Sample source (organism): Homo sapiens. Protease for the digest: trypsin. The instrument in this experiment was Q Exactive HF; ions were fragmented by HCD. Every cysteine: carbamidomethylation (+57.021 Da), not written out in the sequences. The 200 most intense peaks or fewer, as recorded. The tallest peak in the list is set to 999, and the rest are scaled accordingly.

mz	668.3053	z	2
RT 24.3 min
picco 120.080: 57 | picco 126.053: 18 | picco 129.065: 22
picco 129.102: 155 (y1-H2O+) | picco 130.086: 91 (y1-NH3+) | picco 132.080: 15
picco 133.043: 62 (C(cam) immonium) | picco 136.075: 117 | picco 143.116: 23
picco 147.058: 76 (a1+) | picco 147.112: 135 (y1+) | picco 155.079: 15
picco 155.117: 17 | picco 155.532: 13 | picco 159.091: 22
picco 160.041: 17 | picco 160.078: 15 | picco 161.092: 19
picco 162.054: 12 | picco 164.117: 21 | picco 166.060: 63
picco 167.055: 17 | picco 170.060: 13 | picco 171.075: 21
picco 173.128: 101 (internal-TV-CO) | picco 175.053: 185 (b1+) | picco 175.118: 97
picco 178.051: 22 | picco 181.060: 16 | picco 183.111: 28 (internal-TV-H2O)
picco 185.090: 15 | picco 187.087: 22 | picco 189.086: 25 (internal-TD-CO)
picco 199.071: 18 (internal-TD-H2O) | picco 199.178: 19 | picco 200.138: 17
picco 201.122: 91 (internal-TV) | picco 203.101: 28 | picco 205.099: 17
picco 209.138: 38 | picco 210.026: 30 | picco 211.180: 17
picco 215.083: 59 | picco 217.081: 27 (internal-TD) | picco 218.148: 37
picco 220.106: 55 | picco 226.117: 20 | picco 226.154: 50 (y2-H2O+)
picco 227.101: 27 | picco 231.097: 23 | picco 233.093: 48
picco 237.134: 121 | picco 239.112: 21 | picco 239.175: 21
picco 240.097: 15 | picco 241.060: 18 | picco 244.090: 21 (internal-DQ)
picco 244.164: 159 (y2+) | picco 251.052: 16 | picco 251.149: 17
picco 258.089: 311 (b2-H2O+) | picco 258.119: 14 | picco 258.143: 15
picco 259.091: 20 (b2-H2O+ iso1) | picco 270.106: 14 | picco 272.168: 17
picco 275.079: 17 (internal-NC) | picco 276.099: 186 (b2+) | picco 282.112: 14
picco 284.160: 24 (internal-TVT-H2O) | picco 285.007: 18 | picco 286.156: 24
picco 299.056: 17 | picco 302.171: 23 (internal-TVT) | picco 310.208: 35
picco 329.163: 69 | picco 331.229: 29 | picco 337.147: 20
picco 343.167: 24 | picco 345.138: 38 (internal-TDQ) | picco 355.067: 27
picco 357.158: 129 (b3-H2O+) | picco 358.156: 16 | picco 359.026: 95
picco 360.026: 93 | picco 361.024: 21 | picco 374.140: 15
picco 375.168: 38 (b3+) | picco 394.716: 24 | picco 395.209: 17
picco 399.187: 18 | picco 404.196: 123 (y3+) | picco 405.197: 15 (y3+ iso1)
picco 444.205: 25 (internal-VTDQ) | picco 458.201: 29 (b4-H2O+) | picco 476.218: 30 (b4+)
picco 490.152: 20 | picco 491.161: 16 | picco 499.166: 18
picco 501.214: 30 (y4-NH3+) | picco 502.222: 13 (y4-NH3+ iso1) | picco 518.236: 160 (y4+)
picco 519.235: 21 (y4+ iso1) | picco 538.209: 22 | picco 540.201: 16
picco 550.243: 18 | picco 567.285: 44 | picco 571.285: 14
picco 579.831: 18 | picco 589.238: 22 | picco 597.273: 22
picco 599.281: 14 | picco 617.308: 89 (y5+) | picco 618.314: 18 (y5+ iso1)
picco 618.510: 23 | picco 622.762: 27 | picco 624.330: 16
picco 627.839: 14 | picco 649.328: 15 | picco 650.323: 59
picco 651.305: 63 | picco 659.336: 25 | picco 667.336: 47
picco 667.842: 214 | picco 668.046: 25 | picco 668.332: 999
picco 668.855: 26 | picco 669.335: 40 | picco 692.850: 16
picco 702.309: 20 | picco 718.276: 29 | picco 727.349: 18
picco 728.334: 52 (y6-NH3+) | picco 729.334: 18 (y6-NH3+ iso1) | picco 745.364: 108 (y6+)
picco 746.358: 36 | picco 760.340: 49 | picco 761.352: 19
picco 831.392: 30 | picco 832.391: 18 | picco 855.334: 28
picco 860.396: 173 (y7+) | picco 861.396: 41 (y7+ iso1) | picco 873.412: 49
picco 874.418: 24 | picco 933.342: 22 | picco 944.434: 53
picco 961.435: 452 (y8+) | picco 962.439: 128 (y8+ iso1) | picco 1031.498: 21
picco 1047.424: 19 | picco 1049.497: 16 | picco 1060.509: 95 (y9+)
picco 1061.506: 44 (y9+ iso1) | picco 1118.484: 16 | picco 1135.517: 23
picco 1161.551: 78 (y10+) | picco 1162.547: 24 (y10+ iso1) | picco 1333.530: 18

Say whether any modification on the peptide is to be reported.
Yes, carbamylation on the N-terminus.

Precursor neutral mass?
The calculation (m/z − 1.00728) × 2 returns 1334.596 Da.

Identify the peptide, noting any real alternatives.
(+43.01)-MTVTDQVNCPK
Certainty: strong, 90%